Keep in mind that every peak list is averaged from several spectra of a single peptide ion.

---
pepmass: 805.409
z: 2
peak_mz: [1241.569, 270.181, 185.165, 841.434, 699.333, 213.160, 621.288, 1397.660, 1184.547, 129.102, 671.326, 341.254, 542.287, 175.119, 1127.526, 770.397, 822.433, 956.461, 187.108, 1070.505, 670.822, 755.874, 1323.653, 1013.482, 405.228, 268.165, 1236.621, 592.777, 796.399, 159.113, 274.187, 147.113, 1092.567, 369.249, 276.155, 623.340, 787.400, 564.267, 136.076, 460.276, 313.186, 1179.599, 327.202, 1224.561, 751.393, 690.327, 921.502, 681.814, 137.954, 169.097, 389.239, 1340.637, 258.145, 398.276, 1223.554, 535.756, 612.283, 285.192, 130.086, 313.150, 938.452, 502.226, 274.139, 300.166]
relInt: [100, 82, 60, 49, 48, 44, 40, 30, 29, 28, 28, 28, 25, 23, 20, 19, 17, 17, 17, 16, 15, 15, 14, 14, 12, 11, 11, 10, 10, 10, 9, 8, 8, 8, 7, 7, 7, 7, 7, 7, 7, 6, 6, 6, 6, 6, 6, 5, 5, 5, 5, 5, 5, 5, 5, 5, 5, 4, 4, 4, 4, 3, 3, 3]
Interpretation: VIGVGGGGGN[+0.9840]AVEHMVR 99%
Modified residues: deamidation on N10
Theoretical neutral mass: 1608.8042 Da
Share of listed intensity explained: 77%
Annotated peaks:
  175.12 y1
  185.17 a2
  213.16 b2
  270.18 b3
  274.19 y2
  327.20 internal-IGVG
  341.25 a4
  369.25 b4
  405.23 y3
  535.76 y10++
  542.29 y4
  564.27 y11++
  592.78 y12++
  612.28 y13-H2O++
  621.29 y13++
  670.82 y14++
  671.33 y5
  690.33 y15-H2O++
  699.33 y15++
  755.87 y16++
  770.40 y6
  796.40 prec-H2O++
  841.43 y7
  938.45 y8-H2O
  956.46 y8
  1013.48 y9
  1070.51 y10
  1127.53 y11
  1184.55 y12
  1223.55 y13-H2O
  1224.56 y13-H2O iso1
  1241.57 y13
  1340.64 y14
  1397.66 y15

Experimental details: Source species: Escherichia coli. For these spectra the fragmentation method was HCD.